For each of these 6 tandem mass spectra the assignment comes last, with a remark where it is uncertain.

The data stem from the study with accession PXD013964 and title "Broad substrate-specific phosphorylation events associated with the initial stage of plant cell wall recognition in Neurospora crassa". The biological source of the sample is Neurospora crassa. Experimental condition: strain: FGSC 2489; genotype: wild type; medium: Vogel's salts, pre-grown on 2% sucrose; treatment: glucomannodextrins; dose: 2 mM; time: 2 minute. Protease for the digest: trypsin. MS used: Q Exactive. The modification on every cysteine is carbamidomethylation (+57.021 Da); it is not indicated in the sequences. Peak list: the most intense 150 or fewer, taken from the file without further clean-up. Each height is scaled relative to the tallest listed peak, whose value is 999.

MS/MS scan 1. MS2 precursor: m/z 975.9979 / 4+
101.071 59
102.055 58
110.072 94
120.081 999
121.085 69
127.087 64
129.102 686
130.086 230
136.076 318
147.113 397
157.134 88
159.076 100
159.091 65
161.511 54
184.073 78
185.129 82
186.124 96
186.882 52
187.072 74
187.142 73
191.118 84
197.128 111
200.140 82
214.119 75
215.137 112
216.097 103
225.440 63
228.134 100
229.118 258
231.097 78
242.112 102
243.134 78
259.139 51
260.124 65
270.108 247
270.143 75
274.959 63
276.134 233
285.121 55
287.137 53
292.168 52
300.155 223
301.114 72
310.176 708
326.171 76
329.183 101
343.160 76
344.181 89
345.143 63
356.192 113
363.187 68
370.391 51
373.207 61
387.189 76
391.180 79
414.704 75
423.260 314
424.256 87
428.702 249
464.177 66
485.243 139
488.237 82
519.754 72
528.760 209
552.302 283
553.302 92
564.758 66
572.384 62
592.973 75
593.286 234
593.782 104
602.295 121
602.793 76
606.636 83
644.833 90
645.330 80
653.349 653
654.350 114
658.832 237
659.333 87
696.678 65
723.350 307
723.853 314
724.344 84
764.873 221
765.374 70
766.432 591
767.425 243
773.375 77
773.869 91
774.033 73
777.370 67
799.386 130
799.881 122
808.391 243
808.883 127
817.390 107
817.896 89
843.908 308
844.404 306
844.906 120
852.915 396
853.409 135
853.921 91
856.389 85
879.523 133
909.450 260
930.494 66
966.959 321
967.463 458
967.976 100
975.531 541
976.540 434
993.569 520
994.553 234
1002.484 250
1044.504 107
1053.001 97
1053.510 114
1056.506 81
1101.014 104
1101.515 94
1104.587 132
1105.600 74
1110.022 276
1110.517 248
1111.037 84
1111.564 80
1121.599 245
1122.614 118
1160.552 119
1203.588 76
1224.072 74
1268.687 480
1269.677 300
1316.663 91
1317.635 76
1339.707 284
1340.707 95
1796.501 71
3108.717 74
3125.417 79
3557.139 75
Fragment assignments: y_1+ +K at 147.113, y_2+ +Y at 310.176, y_3+ +I at 423.260, y_4+ +E at 552.302, y_5+ +T at 653.349, y_6+ +L at 766.432, y_7+ +I at 879.523, y_8+ +N at 993.569, y_9+ +Q at 1121.599, y_10+ +F at 1268.687, y_11+ +A at 1339.707, b_7+ at 856.389, b_7++ at 428.702, b_8++ +L at 485.243, b_9+ +S at 1056.506, b_9++ at 528.760, b_10+ +F at 1203.588, b_10++ at 602.295, b_11+ +I at 1316.663, b_11++ at 658.832, b_12++ +E at 723.350, b_13++ +T at 773.869, b_14++ +S at 817.390, b_15++ +A at 852.915, b_16++ +L at 909.450, b_16+++ at 606.636, b_17++ +D at 966.959, b_18++ +A at 1002.484, b_19++ +T at 1053.001, b_20++ +N at 1110.022, b_21+++ +V at 773.375, b_22++ +E at 1224.072, y_1-H2O+ at 129.102, y_1-NH3+ at 130.086, y_9-NH3+ at 1104.587, b_2-NH3+ at 259.139, b_9-H2O++ at 519.754, b_10-H2O++ at 593.286, b_13-H2O++ at 764.873, b_14-H2O++ at 808.391, b_15-H2O++ at 843.908, b_19-NH3++ at 1044.504, b_20-H2O++ at 1101.014, internal AL-CO at 157.134, internal SA at 159.076, internal AL at 185.129, internal NV-CO at 186.124, internal DA at 187.072, internal LT-CO at 187.142, internal LT-H2O at 197.128, internal NI-CO at 200.140, internal NV at 214.119, internal LT at 215.137, internal TN at 216.097, internal NI at 228.134, internal LD at 229.118, internal ET at 231.097, internal TSA-H2O at 242.112, internal IE at 243.134, internal TSA at 260.124, internal FQ at 276.134, internal ALD at 300.155, internal IET-H2O at 326.171, internal NVE at 343.160, internal IET at 344.181, internal QNI at 356.192, internal TSAL at 373.207, internal SALD at 387.189, Q immonium at 101.071, E immonium at 102.055, H immonium at 110.072, F immonium at 120.081, Y immonium at 136.076, F immonium 13C at 121.085, y_4+ 13C at 553.302, b_10-H2O++ 13C at 593.782, b_10++ 13C at 602.793, y_5+ 13C at 654.350, b_11++ 13C at 659.333, b_12++ 13C at 723.853, b_13-H2O++ 13C at 765.374, b_14++ 13C at 817.896, b_15-H2O++ 13C at 844.404, b_15-H2O++ 13C2 at 844.906, b_15++ 13C at 853.409, b_17++ 13C at 967.463, b_19++ 13C at 1053.510, b_20-H2O++ 13C at 1101.515, y_9-NH3+ 13C at 1105.600, b_20++ 13C at 1110.517, y_11+ 13C at 1340.707
Best candidate: KFAEENHLSFIETSALDATNVELAFQNILTEIYK isolated at M+2 - secure

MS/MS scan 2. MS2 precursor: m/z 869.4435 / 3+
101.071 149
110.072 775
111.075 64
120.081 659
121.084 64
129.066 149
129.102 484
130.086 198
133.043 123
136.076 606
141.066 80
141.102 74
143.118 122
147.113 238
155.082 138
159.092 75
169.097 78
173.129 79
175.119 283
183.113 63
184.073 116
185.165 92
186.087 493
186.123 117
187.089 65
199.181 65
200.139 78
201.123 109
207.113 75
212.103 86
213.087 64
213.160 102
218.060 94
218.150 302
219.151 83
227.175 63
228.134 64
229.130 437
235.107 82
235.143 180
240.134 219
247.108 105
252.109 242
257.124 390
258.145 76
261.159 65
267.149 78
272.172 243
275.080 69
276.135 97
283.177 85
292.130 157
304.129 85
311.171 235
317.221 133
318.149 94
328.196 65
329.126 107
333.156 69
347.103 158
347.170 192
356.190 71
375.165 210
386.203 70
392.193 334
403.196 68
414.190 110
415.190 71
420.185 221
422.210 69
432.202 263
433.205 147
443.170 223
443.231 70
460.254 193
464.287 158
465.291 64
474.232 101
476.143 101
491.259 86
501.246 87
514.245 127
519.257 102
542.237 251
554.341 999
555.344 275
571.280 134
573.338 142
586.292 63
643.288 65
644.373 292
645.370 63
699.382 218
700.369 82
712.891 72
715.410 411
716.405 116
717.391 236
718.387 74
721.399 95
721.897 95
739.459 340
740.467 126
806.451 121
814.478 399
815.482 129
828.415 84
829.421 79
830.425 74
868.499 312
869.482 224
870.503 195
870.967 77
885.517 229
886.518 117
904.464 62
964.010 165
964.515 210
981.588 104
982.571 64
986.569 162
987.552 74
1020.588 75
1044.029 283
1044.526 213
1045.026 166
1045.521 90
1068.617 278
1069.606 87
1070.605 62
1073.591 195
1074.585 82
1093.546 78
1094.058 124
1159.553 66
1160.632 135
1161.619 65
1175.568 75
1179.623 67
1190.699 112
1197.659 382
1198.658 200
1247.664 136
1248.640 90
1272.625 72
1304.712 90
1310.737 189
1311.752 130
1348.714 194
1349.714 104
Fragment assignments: y_1+ +R at 175.119, y_4+ +E[Methyl]AA at 460.254, y_5+ +L at 573.338, y_6+ +A at 644.373, y_7+ +A at 715.410, y_8+ +V at 814.478, y_9+ +A at 885.517, y_10+ +T at 986.569, y_11+ +S at 1073.591, y_12+ +S at 1160.632, y_13+ +S at 1247.664, y_14+ +T at 1348.714, b_2+ +EK at 258.145, b_3+ +Q at 386.203, b_6+ +FAI at 717.391, b_10+ at 1159.553, y_2-NH3+ at 229.130, y_4-NH3+ at 443.231, b_2-H2O+ at 240.134, b_5-H2O+ at 586.292, b_6-H2O+ at 699.382, b_6-NH3+ at 700.369, b_10-H2O++ at 571.280, internal PAC at 329.126, internal QFA at 347.170, internal PACN at 443.170, internal PACNV at 542.237, internal PACNVT at 643.288, Q immonium at 101.071, F immonium at 120.081, C(cam) immonium at 133.043, F immonium 13C at 121.084, y_8+ 13C at 815.482, y_9+ 13C at 886.518, y_11+ 13C at 1074.585, y_14+ 13C at 1349.714
Best candidate: EKQFAIPACNVTSSSTAVAALE[Methyl]AAR - probable

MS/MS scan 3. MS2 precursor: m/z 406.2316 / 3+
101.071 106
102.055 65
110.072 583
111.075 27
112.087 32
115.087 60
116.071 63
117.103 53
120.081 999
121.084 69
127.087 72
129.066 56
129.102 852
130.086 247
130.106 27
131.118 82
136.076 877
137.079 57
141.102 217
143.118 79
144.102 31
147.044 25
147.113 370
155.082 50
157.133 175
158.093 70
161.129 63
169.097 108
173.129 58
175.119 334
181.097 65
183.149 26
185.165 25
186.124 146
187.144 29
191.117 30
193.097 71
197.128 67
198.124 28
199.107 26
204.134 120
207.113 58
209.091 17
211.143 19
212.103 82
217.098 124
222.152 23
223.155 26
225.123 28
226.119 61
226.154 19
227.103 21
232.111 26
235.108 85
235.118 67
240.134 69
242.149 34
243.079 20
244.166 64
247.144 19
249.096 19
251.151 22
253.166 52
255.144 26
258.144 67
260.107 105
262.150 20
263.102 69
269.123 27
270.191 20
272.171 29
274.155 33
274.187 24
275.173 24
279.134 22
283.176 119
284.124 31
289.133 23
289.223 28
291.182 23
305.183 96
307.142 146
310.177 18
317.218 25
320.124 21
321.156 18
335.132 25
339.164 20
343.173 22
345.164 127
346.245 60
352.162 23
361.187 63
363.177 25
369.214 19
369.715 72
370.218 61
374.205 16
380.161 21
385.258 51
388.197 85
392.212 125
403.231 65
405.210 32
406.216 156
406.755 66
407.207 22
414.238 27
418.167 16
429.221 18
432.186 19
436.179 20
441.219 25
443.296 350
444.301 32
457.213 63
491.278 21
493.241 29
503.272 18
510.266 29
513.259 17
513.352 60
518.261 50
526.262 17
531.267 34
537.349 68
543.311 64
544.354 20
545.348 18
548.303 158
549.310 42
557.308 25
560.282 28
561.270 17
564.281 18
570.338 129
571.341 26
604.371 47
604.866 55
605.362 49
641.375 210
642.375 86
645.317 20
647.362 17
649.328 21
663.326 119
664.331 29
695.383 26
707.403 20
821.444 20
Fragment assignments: y_1+ +K at 147.113, y_2+ +K[Methyl] at 289.223, y_3+ +G at 346.245, y_4+ +P at 443.296, y_4++ at 222.152, y_6+ +YT at 707.403, y_7+ +N at 821.444, b_2+ +IQ at 242.149, b_5+ +GPN at 510.266, y_1-H2O+ at 129.102, y_1-NH3+ at 130.086, b_2-NH3+ at 225.123, b_5-NH3+ at 493.241, Q immonium at 101.071, Y immonium at 136.076, y_1-H2O+ 13C at 130.106, Y immonium 13C at 137.079, y_4+ 13C at 444.301
Best candidate: IQGPNYTPGK[Methyl]K - uncertain

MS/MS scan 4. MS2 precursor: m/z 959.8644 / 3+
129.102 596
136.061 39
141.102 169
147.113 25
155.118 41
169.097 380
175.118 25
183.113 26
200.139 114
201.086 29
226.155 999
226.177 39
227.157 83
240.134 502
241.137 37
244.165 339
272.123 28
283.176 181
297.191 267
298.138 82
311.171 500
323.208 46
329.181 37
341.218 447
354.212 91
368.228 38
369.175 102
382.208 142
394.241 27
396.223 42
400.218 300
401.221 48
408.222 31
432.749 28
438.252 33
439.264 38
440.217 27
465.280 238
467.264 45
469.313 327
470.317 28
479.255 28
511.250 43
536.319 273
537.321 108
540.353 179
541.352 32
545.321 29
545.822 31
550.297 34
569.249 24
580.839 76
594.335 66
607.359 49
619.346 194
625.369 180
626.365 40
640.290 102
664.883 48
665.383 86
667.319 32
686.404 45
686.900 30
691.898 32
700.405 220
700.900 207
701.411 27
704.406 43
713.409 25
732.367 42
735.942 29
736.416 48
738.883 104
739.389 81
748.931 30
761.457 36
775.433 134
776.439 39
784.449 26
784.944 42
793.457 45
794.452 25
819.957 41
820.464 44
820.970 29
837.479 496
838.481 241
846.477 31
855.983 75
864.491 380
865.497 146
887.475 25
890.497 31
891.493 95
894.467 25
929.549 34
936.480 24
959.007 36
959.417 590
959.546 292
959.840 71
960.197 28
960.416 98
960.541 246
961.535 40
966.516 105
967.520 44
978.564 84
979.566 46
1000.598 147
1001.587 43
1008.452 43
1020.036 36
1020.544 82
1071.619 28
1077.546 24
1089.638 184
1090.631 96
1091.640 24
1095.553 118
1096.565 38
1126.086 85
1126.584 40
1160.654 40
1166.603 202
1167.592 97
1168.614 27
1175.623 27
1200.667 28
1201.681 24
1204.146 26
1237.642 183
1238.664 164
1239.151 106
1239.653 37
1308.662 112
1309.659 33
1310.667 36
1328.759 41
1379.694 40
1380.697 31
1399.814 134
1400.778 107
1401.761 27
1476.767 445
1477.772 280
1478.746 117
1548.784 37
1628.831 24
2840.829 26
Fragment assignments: y_1+ +K at 147.113, y_2+ +P at 244.165, y_4+ +PK at 469.313, y_5+ +A at 540.353, y_8+ +PAE at 837.479, y_9+ +E at 966.516, y_10+ +E at 1095.553, y_11+ +A at 1166.603, y_12+ +A at 1237.642, y_13+ +A at 1308.662, y_14+ +A at 1379.694, y_15+ +P at 1476.767, y_15++ at 738.883, y_24++ at 1126.086, y_26++ +PK at 1238.664, b_2+ +KA at 200.139, b_3+ +E at 329.181, b_4+ +A at 400.218, b_6+ +PK at 625.369, b_8+ +PA at 793.457, b_9+ +A at 864.491, b_9++ at 432.749, b_11+ +PK at 1089.638, b_11++ at 545.321, b_14+ +PAA at 1328.759, b_14++ at 664.883, b_15+ +A at 1399.814, b_15++ at 700.405, b_16++ +P at 748.931, b_17++ +A at 784.449, b_18++ +A at 819.957, b_22++ at 1020.036, b_25++ +PAE at 1168.614, b_26++ +A at 1204.146, y_1-H2O+ at 129.102, y_2-H2O+ at 226.155, y_10-H2O+ at 1077.546, b_2-NH3+ at 183.113, b_3-H2O+ at 311.171, b_4-H2O+ at 382.208, b_5-H2O+ at 479.255, b_5-H2O++ at 240.134, b_6-H2O+ at 607.359, b_7-H2O+ at 704.406, b_8-H2O+ at 775.433, b_9-H2O+ at 846.477, b_11-H2O+ at 1071.619, b_11-H2O++ at 536.319, b_15-NH3++ at 691.898, internal AP-CO at 141.102, internal AP at 169.097, internal AE at 201.086, internal AEA at 272.123, internal APK at 297.191, internal EAP at 298.138, internal PKP at 323.208, internal KPAA at 368.228, internal AEAP at 369.175, internal APKP at 394.241, internal PAAAP at 408.222, internal PKPAA at 465.280, internal PAAAAE at 511.250, y_2-H2O+ 13C at 227.157, b_4+ 13C at 401.221, y_4+ 13C at 470.317, y_5+ 13C at 541.352, b_11++ 13C at 545.822, b_14++ 13C at 665.383, y_15++ 13C at 739.389, b_8-H2O+ 13C at 776.439, b_17++ 13C at 784.944, b_18++ 13C at 820.464, b_18++ 13C2 at 820.970, y_8+ 13C at 838.481, b_9+ 13C at 865.497, y_9+ 13C at 967.520, b_22++ 13C at 1020.544, y_10+ 13C at 1096.565, y_24++ 13C at 1126.584, y_13+ 13C at 1309.659, y_13+ 13C2 at 1310.667, y_14+ 13C at 1380.697, y_15+ 13C at 1477.772
Best candidate: KAEAPKPAAPKPAAAPAAAAEEPAEAPKPK isolated at M+2 - probable; KAEAPKPAAPKPAAAPAAAAEEPAEAKPPK isolated at M+2 - outside chance
The order of two neighbouring residues is in doubt.

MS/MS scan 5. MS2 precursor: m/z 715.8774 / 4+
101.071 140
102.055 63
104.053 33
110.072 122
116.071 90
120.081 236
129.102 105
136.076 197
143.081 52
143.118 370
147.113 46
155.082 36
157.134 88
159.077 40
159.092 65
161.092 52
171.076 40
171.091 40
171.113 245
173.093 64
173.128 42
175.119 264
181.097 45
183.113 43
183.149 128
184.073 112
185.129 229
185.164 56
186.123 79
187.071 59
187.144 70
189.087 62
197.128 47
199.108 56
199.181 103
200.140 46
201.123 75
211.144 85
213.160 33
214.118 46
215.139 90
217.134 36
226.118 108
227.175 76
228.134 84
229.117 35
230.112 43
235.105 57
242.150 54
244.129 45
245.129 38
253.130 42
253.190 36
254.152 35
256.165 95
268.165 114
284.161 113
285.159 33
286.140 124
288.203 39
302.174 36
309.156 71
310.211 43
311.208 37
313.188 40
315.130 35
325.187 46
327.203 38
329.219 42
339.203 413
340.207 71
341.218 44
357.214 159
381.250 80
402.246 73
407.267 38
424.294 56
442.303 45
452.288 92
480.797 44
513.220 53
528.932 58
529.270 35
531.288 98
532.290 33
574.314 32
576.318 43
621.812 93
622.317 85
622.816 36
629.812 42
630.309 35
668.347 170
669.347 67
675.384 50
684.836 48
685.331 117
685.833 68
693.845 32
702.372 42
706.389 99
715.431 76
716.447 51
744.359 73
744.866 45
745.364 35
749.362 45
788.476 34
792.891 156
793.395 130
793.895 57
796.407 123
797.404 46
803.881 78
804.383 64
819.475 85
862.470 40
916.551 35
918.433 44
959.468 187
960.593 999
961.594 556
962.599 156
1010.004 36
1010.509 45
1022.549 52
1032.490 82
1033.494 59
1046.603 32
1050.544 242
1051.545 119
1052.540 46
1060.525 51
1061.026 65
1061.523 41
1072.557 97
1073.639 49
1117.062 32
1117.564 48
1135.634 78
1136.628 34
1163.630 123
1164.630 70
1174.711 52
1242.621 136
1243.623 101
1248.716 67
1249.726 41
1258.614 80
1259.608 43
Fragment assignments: y_1+ +R at 175.119, y_2+ +I at 288.203, y_3+ +N at 402.246, y_4+ +E at 531.288, y_5+ +H at 668.347, y_6+ +Q at 796.407, y_7+ +Y at 959.468, y_8+ +I at 1072.557, y_10+ +GE at 1258.614, y_10++ at 629.812, y_11++ +Q at 693.845, y_12++ +T at 744.359, y_13++ +P at 792.891, y_13+++ at 528.932, y_17++ at 1010.004, y_18++ +T at 1060.525, y_19++ +L at 1117.062, b_2+ +ST at 189.087, b_3+ +L at 302.174, b_10+ at 1050.544, b_11+ +L at 1163.630, y_11-H2O++ at 684.836, y_11-NH3++ at 685.331, b_2-H2O+ at 171.076, b_3-H2O+ at 284.161, a_2+ at 161.092, a_10+ at 1022.549, a_11+ at 1135.634, internal QGE at 315.130, internal INV at 327.203, internal LIN at 341.218, Q immonium at 101.071, E immonium at 102.055, H immonium at 110.072, Y immonium at 136.076, y_13+++ 13C at 529.270, y_4+ 13C at 532.290, y_10++ 13C at 630.309, y_5+ 13C at 669.347, y_11-NH3++ 13C at 685.833, y_12++ 13C at 744.866, y_12++ 13C2 at 745.364, y_13++ 13C at 793.395, y_13++ 13C2 at 793.895, y_6+ 13C at 797.404, y_17++ 13C at 1010.509, b_10+ 13C at 1051.545, b_10+ 13C2 at 1052.540, y_18++ 13C at 1061.026, y_18++ 13C2 at 1061.523, y_19++ 13C at 1117.564, a_11+ 13C at 1136.628, b_11+ 13C at 1164.630, y_10+ 13C at 1259.608
Best candidate: STLINVLTGELIPTQGEIYQHENIR plus a sodium ion in place of a proton (+21.982 Da), site not determined - probable

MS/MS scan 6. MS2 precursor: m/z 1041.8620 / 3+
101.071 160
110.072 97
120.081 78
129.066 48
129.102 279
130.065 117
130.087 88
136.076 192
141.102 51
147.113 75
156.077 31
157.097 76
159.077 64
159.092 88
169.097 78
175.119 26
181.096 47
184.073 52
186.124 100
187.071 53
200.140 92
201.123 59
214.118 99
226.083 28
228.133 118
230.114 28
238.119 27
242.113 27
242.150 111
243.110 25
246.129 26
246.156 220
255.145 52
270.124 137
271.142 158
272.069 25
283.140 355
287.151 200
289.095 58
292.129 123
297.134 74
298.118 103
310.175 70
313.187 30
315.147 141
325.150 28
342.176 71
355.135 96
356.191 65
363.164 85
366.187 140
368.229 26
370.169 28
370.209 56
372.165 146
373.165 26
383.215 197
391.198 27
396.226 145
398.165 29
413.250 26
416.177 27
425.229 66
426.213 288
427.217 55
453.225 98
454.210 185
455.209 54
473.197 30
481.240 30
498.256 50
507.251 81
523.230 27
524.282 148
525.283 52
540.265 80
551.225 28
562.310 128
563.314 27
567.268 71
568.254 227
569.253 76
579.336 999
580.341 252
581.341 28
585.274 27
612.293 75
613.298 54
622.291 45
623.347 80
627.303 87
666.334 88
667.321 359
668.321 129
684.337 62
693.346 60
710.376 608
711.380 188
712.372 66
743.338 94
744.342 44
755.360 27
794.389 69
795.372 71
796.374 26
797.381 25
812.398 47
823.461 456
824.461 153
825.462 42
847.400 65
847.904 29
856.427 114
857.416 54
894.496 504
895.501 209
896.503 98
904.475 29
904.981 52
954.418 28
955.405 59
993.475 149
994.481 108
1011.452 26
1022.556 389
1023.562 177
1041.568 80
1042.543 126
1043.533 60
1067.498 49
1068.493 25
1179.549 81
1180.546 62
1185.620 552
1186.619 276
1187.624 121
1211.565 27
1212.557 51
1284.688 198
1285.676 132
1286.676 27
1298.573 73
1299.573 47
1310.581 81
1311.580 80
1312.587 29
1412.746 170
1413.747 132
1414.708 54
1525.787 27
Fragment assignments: y_2+ +GR[Methyl] at 246.156, y_3+ +H at 383.215, y_5+ +PV at 579.336, y_6+ +M at 710.376, y_7+ +I at 823.461, y_8+ +A at 894.496, y_9+ +Q at 1022.556, y_10+ +Y at 1185.620, y_11+ +V at 1284.688, y_12+ +Q at 1412.746, b_2+ +QW at 315.147, b_3+ +G at 372.165, b_5+ +VN at 585.274, b_7+ +VQ at 812.398, y_3-NH3+ at 366.187, y_5-NH3+ at 562.310, y_6-NH3+ at 693.346, b_2-H2O+ at 297.134, b_2-NH3+ at 298.118, b_4-H2O+ at 453.225, b_4-NH3+ at 454.210, b_5-H2O+ at 567.268, b_5-NH3+ at 568.254, b_6-H2O+ at 666.334, b_6-NH3+ at 667.321, b_7-H2O+ at 794.389, b_7-NH3+ at 795.372, b_8-H2O+ at 954.418, b_8-NH3+ at 955.405, b_11-H2O+ at 1211.565, b_11-NH3+ at 1212.557, a_1+ at 101.071, a_2+ at 287.151, internal GV-CO at 129.102, internal PA-CO at 141.102, internal GV at 157.097, internal PA at 169.097, internal VN-CO at 186.124, internal VQ-CO at 200.140, internal LS at 201.123, internal VN at 214.118, internal VQ at 228.133, internal GSP at 242.113, internal LQ at 242.150, internal GVN at 271.142, internal PAN at 283.140, internal QC at 289.095, internal YQ at 292.129, internal VNV at 313.187, internal NVQ at 342.176, internal NLQ at 356.191, internal YQA at 363.164, internal SPAN at 370.169, internal GVNV at 370.209, internal QVY at 391.198, internal PANL at 396.226, internal PANLQ at 524.282, internal PANLQV at 623.347, H immonium at 110.072, Y immonium at 136.076, W immonium at 159.092, b_3+ 13C at 373.165, b_4-NH3+ 13C at 455.209, internal PANLQ 13C at 525.283, y_5-NH3+ 13C at 563.314, b_5-NH3+ 13C at 569.253, y_5+ 13C at 580.341, y_5+ 13C2 at 581.341, b_6-NH3+ 13C at 668.321, y_6+ 13C at 711.380, b_7-NH3+ 13C at 796.374, b_7-NH3+ 13C2 at 797.381, y_7+ 13C at 824.461, y_7+ 13C2 at 825.462, y_8+ 13C at 895.501, y_8+ 13C2 at 896.503, y_9+ 13C at 1023.562, y_10+ 13C at 1186.619, y_10+ 13C2 at 1187.624, y_12+ 13C at 1413.747
Best candidate: QWGVNVQCLSGSPANLQVYQAIMPVHGR[Methyl] - probable